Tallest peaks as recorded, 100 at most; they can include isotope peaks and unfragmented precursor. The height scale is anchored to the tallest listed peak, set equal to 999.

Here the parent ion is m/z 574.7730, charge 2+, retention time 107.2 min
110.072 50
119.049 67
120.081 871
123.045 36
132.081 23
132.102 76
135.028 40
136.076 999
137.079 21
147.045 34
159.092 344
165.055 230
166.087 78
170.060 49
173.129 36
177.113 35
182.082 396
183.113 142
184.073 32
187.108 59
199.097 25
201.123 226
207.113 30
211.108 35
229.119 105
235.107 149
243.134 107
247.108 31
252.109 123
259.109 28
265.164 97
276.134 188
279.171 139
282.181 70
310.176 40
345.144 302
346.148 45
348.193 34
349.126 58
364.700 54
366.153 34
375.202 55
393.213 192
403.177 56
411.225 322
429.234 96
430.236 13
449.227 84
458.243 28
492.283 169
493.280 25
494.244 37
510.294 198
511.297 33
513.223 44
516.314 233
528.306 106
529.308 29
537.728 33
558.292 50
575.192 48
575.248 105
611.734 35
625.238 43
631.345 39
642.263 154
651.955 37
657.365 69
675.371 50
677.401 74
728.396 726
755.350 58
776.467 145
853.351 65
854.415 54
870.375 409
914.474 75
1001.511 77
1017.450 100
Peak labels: 132.102 [y1 +L], 279.171 [y2 +F], 252.109 [b2 +NH], 366.153 [b3 +N], 513.223 [b4 +F], 642.263 [b5 +E], 755.350 [b6 +I], 870.375 [b7 +D], 1017.450 [b8 +F], 349.126 [b3-NH3], 625.238 [b5-NH3], 853.351 [b7-NH3], 110.072 [H immonium], 120.081 [F immonium]
Candidates, best first:
1) NHNFEIDFL - 0.99
Modified residues: none
Intensity explained: 23%
Protein: 1-acyl-sn-glycerol-3-phosphate acyltransferase gamma (AGPAT3, Q9NRZ7)
Species: Homo sapiens

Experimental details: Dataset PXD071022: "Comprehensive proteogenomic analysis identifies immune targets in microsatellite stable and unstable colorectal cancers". organism=Homo sapiens. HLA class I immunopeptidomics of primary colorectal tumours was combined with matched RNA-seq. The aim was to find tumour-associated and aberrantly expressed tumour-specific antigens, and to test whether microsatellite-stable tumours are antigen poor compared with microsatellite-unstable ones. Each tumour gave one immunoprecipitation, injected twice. Sample details: material: primary tumor tissue (colon); clinical group: colorectal adenocarcinoma; extract: HLA class I peptides (W6/32 immunoprecipitation). Measurement was carried out with no protease digestion. Spectra from Orbitrap Ascend.